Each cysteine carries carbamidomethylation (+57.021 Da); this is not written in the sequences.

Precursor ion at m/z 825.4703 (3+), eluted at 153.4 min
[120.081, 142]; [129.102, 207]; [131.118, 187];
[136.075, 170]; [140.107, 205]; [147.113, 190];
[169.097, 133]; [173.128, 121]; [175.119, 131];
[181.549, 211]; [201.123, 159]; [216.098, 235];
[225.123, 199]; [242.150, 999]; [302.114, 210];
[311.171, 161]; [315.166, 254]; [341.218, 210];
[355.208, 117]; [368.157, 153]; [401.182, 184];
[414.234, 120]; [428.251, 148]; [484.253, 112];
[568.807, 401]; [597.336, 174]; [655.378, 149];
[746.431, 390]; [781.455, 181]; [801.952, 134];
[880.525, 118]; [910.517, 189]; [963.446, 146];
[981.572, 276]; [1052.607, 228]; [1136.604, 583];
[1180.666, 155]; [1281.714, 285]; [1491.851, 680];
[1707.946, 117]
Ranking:
1) LQVTNVLSQPLTQATVK(prop)LEHAK - 90%
Modified residues: propionylation on K17
Calculated mass: 2473.3904 Da
Share of listed intensity explained: 64%
Cleavages seen: 14 of 21
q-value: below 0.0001
From protein: Dolichyl-diphosphooligosaccharide--protein glycosyltransferase subunit 2 (RPN2, P04844)
Protein positions: 290-311
Order not shown by the fragments: L1-Q2, T4-V6, L7-Q9, P10-L11, H20-A21
Marked peaks:
y1 +K	147.113
y3 +HA	355.208
y4 +E	484.253
y5 +L	597.336
y6 +K(prop)	781.455
y7 +V	880.525
y8 +T	981.572
y9 +A	1052.607
y10 +Q	1180.666
y11 +T	1281.714
y13 +PL	1491.851
y13²⁺	746.431
y16²⁺ +LSQ	910.517
b2 +LQ	242.150
b3 +V	341.218
b6 +TNV	655.378
y1-H2O	129.102
y2-NH3	201.123
y14-NH3²⁺	801.952
b2-NH3	225.123
internal TN	216.098
internal VTN	315.166
internal VTNV	414.234
internal TNVL	428.251

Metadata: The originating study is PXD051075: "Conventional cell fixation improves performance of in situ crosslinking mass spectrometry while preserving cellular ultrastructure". Species listed for the study: Escherichia coli and Homo sapiens. Sample conditions: strain: A549; material: cells; treatment: no fixation; dose: 1 mM labeling reagent; time: 30 min labeling; medium: Ham's F-12K with 10% FBS. Cleavage enzyme: trypsin. Fragment spectra were generated by HCD and measured on Orbitrap Eclipse.